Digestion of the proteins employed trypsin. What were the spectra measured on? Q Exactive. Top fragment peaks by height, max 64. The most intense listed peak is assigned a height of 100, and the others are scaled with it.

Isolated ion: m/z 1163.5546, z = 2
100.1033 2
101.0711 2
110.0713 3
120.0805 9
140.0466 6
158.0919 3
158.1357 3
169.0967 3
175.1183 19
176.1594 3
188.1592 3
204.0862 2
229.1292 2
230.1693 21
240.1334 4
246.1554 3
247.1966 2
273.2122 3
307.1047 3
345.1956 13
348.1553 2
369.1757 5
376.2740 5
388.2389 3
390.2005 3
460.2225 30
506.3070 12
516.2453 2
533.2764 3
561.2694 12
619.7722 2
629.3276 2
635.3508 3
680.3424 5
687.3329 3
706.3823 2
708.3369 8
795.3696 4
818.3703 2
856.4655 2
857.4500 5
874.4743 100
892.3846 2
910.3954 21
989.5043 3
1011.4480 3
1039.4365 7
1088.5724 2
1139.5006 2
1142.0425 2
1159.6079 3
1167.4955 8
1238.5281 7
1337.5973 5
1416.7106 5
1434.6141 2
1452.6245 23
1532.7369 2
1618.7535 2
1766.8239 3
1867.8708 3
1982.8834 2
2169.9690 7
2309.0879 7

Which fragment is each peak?
175.1183 y1 +R | 246.1554 y2 +A | 506.3070 y4 +FL | 635.3508 y5 +E | 706.3823 y6 +A | 874.4743 y8 +PA | 989.5043 y9 +D | 1088.5724 y10 +V | 1159.6079 y11 +A | 1416.7106 y13 +EQ | 1618.7535 y15 +SD | 345.1956 b1 +[+229.1629]-D | 460.2225 b2 +D | 561.2694 b3 +T | 708.3369 b4 +F | 795.3696 b5 +S | 910.3954 b6 +D | 1039.4365 b7 +E | 1167.4955 b8 +Q | 1238.5281 b9 +A | 1337.5973 b10 +V | 1452.6245 b11 +D | 158.0919 y1-NH3 | 229.1292 y2-NH3 | 856.4655 y8-H2O | 857.4500 y8-NH3 | 892.3846 b6-H2O | 1434.6141 b11-H2O | 533.2764 a3 | 680.3424 a4 | 1011.4480 a7 | 1139.5006 a8 | 169.0967 int PA | 240.1334 int PAA | 348.1553 int AEF | 369.1757 int PAAE | 390.2005 int EFL | 516.2453 int PAAEF | 629.3276 int PAAEFL | 101.0711 immonium Q | 120.0805 immonium F | 230.1693 whole tag

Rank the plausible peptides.
[+229.1629]-DDTFSDEQAVDPAAEFLAR - confident, 99%

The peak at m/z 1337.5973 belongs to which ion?
The peak at m/z 1337.5973 comes from b10, that is, the first 10 residues (DDTFSDEQAV), charge 1+.

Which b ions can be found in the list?
b1, b2, b3, b4, b5, b6, b7, b8, b9, b10 and b11.

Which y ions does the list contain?
y1, y2, y4, y5, y6, y8, y9, y10, y11, y13 and y15.